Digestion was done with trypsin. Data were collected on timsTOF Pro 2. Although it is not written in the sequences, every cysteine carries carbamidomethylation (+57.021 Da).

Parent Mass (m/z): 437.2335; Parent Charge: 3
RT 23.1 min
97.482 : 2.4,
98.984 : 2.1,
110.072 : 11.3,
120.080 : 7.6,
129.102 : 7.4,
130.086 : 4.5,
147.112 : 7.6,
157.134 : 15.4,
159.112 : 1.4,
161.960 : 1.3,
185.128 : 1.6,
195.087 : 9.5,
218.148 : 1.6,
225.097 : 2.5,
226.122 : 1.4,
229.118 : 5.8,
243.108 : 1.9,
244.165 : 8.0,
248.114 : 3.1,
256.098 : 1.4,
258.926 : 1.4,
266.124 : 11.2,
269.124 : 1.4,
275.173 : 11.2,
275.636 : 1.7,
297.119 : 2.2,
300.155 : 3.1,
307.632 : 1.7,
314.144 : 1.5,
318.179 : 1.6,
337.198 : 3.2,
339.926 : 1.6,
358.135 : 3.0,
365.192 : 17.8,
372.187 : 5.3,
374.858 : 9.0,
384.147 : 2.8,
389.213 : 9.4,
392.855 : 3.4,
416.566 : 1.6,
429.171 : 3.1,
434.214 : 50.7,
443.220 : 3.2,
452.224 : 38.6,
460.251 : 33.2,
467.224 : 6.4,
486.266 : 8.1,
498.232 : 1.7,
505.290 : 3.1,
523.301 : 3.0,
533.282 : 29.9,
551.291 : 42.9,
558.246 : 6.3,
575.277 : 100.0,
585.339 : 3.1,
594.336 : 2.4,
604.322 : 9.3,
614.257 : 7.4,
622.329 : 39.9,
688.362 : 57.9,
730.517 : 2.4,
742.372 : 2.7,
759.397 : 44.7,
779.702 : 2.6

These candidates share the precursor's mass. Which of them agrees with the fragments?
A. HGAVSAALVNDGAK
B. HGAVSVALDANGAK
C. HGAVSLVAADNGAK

B, peptide HGAVSVALDANGAK.

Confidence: 99%
Fragment assignments: 147.112 y1, 218.148 y2, 275.173 y3, 389.213 y4, 460.251 y5, 575.277 y6, 688.362 y7, 759.397 y8, 195.087 b2, 266.124 b3, 365.192 b4, 452.224 b5, 551.291 b6, 622.329 b7, 129.102 y1-H2O, 130.086 y1-NH3, 372.187 y4-NH3, 443.220 y5-NH3, 558.246 y6-NH3, 742.372 y8-NH3, 248.114 b3-H2O, 434.214 b5-H2O, 533.282 b6-H2O, 604.322 b7-H2O, 337.198 a4, 523.301 a6, 594.336 a7, 157.134 int AL-CO, 185.128 int AL, 229.118 int LD, 243.108 int ANG, 300.155 int ALD, 314.144 int ANGA, 358.135 int DANG, 110.072 immonium H